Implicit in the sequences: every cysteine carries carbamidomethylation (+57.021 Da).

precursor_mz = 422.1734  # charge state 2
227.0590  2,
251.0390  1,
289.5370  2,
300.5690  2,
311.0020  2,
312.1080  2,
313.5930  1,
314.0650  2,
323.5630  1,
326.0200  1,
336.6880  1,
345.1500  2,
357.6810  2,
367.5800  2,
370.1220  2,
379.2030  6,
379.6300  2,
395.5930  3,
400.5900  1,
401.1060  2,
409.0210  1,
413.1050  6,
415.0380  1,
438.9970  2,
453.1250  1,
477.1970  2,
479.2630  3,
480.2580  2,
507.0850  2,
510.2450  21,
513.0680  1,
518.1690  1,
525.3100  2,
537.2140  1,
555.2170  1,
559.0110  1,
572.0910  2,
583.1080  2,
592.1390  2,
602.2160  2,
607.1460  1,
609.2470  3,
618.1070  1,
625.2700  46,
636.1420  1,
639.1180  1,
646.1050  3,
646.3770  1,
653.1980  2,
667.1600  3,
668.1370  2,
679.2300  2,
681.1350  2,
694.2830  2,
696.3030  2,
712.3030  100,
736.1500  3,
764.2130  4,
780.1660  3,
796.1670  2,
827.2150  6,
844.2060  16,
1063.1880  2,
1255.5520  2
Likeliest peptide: MSDMGFR - fairly confident, 95%
PTMs: none
Molecular formula: C34H54N10O11S2
Calculated mass: 842.3415 Da
Precursor error: -11.0 ppm
Explained intensity: 56%
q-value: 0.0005
Protein match: N-acetylgalactosaminide beta-1,3-galactosyltransferase (PDIGIT_LOCUS5380, A0A9W4XHZ9)
Location: 441-447
Protein's organism: Periconia digitata
Neutral mass: 842.332 Da
Stretches of unproven order: G5-R7
Peak identities: y3 at 379.2030, y4 at 510.2450, y5 at 625.2700, y6 at 712.3030

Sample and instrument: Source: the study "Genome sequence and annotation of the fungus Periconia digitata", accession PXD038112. This one is from Periconia digitata. The digestion used trypsin. Source instrument: timsTOF Pro.